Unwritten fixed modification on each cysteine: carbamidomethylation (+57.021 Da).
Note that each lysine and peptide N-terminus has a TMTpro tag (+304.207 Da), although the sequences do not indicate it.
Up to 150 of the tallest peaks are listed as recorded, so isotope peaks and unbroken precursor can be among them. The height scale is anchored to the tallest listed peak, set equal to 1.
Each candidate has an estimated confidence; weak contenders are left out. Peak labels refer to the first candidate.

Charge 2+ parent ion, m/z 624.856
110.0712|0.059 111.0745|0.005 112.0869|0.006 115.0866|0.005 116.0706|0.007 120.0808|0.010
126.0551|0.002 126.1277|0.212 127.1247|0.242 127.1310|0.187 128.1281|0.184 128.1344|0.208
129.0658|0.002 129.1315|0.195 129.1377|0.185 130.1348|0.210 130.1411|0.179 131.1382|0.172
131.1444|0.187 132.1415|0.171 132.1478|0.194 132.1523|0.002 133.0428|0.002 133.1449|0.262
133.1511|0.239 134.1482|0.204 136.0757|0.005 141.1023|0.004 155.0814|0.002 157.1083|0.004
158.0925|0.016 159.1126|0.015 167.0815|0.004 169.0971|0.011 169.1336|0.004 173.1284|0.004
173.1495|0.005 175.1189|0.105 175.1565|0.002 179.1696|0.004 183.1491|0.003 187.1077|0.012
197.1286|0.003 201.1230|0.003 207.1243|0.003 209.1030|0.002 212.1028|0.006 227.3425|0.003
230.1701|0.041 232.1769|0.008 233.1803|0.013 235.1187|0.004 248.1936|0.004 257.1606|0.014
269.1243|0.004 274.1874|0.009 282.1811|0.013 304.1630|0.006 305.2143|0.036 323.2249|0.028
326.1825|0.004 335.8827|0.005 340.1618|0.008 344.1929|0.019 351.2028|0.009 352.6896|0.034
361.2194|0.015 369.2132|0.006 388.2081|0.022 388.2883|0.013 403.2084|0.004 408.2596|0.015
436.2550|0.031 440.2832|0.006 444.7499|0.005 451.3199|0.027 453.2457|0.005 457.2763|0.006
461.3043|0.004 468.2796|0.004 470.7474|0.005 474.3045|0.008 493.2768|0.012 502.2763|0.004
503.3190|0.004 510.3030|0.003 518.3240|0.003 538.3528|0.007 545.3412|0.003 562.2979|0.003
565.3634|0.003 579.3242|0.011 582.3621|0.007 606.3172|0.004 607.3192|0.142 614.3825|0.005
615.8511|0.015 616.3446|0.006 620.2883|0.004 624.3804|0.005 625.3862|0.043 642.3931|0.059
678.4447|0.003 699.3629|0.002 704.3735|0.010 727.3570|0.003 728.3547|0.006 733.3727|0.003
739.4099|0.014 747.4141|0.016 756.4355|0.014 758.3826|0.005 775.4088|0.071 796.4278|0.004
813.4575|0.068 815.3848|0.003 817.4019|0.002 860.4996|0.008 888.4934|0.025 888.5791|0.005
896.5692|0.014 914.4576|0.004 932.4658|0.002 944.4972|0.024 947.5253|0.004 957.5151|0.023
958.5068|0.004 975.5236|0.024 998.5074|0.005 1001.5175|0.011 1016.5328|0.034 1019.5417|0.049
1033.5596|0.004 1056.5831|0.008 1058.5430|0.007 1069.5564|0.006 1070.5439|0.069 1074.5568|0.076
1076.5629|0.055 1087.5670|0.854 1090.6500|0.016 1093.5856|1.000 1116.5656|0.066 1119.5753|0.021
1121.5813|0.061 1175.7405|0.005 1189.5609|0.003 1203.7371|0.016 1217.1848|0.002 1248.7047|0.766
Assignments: y1 +R (175.1189); y2 +V (274.1874); y3 +S (361.2194); y4 +L (474.3045); y5 +A (545.3412); y6 +P (642.3931); y7 +N (756.4355); y8 +G (813.4575); b1 +M (436.2550); b2 +G (493.2768); b3 +N (607.3192); b4 +P (704.3735); b5 +A (775.4088); b6 +L (888.4934); b7 +S (975.5236); y1-H2O (157.1083); y1-NH3 (158.0925); y2-NH3 (257.1606); y3-NH3 (344.1929); y4-NH3 (457.2763); y7-NH3 (739.4099); y8-NH3 (796.4278); b5-NH3 (758.3826); b7-H2O (957.5151); b7-NH3 (958.5068); b8-H2O (1056.5831); a1 (408.2596); a3 (579.3242); a5 (747.4141); a6 (860.4996); a7 (947.5253); precursor-H2O++ (615.8511); precursor-NH3++ (616.3446); precursor (1248.7047); R-NH3 immonium (112.0869); whole tag (305.2143); tag reporter (126.1277); tag reporter (127.1247); tag reporter (127.1310); tag reporter (128.1281); tag reporter (128.1344); tag reporter (129.1315); tag reporter (129.1377); tag reporter (130.1348); tag reporter (130.1411); tag reporter (131.1382); tag reporter (131.1444); tag reporter (132.1415); tag reporter (132.1478); tag reporter (132.1523); tag reporter (133.1449); tag reporter (133.1511); tag reporter (134.1482)
Best candidate: MGNPALSVR (0.99)
Modified residues: only the fixed ones; Cleavages seen: 8 of 8; Protein match: Trafficking protein particle complex subunit 9 (Trappc9, E9PU02); Location: 465-473; Measured neutral mass: 1247.697 Da; Order not shown by the fragments: none

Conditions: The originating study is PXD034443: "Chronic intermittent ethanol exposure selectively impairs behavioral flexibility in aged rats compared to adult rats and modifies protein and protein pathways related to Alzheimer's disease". The origin of the sample is Rattus norvegicus. Sample conditions: material: hippocampus; time: young adult (8 weeks old at start); tmt mix: ethanol gavage and water gavage rats; fraction: 8. The proteins had been digested by trypsin. The instrument used was Q Exactive HF.